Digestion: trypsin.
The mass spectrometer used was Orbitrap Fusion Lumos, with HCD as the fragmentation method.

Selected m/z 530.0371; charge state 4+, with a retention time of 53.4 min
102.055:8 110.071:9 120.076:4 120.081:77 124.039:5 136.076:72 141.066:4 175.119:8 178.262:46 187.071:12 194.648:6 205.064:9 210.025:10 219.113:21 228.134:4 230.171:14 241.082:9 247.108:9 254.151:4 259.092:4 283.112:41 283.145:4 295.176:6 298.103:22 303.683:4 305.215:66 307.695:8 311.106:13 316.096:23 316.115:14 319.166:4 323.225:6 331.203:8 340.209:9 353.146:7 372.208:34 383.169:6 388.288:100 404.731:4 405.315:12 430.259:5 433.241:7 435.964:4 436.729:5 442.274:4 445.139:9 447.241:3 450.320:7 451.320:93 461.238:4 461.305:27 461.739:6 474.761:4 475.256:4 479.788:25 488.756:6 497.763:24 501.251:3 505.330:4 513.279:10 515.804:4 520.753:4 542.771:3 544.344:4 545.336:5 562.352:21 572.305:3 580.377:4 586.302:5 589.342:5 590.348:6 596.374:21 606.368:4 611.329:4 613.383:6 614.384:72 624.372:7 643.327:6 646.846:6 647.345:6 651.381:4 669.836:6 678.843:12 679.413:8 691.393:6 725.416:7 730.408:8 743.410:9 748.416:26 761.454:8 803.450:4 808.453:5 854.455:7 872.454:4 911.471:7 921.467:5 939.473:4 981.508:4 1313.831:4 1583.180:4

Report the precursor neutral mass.
Neutral mass: 2116.119 Da; formula: (m/z − 1.00728) × 4.

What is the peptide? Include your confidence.
M(ox)YK(tmtpro)EEGLNAFYK(tmtpro)
Estimated probability: 0.99
Other contenders: none found

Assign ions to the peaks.
451.320 y1
120.081 immonium F
136.076 immonium Y
614.384 y2
305.215 cleaved tag
283.112 a2
372.208 b3^2
748.416 int K(tmtpro)EEG
298.103 int EEG-H2O
596.374 y2-H2O
316.115 int EEG
311.106 b2
678.843 b9^2
743.410 b3
247.108 b2-CH4SO
102.055 immonium E
679.413 b3-CH4SO
307.695 y2^2
761.454 y3
854.455 int YK(tmtpro)EE
725.416 int YK(tmtpro)E
643.327 b8^2
669.836 b9-H2O^2
691.393 int K(tmtpro)EE
436.729 b4^2
586.302 b7^2
808.453 b4-CH4SO
520.753 b6-H2O^2
872.454 b4
501.251 b5^2

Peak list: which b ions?
b2, b3, b4, b5, b7, b8 and b9.

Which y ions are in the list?
y1, y2 and y3.

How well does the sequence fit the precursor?
+1.5 ppm, based on a calculated m/z of 530.0363.

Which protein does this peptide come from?
Solute carrier family 25 member 3 (Slc25a3, Q8VEM8), residues 202 to 213.